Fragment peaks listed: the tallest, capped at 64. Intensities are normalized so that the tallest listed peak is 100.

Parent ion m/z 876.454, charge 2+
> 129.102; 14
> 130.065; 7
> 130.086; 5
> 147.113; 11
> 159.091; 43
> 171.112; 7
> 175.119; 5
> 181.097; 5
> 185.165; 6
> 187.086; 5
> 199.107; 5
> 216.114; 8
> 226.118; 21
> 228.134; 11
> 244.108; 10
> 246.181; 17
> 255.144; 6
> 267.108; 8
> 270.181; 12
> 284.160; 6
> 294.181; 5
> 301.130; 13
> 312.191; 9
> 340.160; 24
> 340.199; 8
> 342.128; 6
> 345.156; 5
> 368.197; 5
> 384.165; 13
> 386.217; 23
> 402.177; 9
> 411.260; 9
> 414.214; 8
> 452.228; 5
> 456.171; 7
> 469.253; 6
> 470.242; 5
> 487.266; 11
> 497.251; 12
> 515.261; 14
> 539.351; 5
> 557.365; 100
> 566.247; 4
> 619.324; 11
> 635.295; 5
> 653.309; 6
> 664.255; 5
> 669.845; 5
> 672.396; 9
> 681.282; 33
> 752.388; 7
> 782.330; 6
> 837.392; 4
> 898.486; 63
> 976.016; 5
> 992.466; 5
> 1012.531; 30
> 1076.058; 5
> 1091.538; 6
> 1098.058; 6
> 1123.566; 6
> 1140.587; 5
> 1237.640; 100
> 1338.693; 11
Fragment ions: -
Sequence: unassigned
Neutral mass: 1750.893 Da

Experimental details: Sample from Dreissena polymorpha. Proteins were digested with trypsin. Data were collected on Q Exactive HF.